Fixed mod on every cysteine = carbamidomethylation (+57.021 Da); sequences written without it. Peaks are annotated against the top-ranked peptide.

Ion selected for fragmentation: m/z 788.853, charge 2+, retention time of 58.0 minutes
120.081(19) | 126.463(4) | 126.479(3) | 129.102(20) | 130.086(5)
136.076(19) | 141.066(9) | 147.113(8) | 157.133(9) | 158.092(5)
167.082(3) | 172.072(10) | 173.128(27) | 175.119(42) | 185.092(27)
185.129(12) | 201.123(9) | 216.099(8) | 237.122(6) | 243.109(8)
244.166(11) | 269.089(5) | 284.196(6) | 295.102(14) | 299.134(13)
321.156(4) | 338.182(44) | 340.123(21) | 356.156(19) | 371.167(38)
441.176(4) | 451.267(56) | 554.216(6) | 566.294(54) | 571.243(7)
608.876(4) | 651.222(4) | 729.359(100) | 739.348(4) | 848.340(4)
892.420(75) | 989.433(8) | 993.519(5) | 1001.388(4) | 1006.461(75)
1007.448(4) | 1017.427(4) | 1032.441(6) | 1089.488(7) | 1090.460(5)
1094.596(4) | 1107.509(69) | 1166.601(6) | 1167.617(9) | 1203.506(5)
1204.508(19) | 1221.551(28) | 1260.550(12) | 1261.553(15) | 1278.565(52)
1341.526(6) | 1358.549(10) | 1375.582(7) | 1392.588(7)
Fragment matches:
136.076  immonium Y
158.092  y1-NH3
167.082  b2-H2O
172.072  NG internal
175.119  y1
185.092  b2
216.099  NT internal
243.109  ANG internal
299.134  b3
321.156  y2-NH3
338.182  y2
356.156  b4
441.176  NYY internal
451.267  y3
554.216  b6-NH3
566.294  y4
571.243  b6
729.359  y5
892.420  y6
989.433  y7-NH3
1006.461  y7
1107.509  y8
1221.551  y9
1261.553  y10-NH3
1278.565  y10
1375.582  y11-NH3
Interpretation: [Acetyl]-AANGNTNYYDLYR (confident)
PTMs: acetylation on the N-terminus; Molecular formula: C69H97N19O24; Bonds covered: 11 of 12; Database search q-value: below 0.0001; Order not fixed by the main ion series: A1-A2

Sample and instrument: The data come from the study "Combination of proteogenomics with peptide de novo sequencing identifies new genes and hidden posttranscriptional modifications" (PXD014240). This one is from Sordaria macrospora. Recorded for this sample: strain: R19027 (wild type); genotype: wild type; genome: PRJNA391581; material: mycelium; time: 7 days; medium: BMM liquid medium; method: trypsin digestion, pH 8. The protease used was trypsin.